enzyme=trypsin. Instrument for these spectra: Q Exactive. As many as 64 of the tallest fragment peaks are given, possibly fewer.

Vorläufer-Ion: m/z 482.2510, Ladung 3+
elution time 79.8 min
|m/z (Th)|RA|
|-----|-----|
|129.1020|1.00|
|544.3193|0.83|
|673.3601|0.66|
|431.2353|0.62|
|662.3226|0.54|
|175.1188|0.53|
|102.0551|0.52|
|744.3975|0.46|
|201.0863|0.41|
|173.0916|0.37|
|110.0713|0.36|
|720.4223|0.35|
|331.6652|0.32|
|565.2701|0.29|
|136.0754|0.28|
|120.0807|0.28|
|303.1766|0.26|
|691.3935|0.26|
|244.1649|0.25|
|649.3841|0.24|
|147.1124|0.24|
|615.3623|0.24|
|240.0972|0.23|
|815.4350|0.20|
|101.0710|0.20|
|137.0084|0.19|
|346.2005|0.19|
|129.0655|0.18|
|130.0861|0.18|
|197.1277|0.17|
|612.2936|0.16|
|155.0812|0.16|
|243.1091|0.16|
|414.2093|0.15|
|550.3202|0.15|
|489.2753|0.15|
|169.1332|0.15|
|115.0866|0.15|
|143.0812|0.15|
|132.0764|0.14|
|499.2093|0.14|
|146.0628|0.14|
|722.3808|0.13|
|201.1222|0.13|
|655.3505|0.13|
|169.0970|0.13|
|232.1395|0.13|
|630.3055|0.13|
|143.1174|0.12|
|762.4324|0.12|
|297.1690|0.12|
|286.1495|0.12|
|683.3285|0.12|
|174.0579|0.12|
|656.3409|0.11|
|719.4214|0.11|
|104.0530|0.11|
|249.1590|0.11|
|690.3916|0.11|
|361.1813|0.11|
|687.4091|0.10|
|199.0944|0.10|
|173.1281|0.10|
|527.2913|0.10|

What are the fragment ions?
| m/z | ion |
|---|---|
| 175.1188 | y1 +R |
| 303.1766 | y2 +Q |
| 431.2353 | y3 +Q |
| 544.3193 | y4 +L |
| 673.3601 | y5 +E |
| 744.3975 | y6 +A |
| 815.4350 | y7 +A |
| 630.3055 | b6 |
| 286.1495 | y2-NH3 |
| 414.2093 | y3-NH3 |
| 527.2913 | y4-NH3 |
| 655.3505 | y5-H2O |
| 656.3409 | y5-NH3 |
| 240.0972 | b2-H2O |
| 499.2093 | b5-H2O |
| 612.2936 | b6-H2O |
| 683.3285 | b7-H2O |
| 102.0551 | a1 |
| 101.0710 | imm(Q) |

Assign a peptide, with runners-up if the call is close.
EQTTGLAAELQQR, probability 99%

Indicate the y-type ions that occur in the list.
y1, y2, y3, y4, y5, y6 and y7.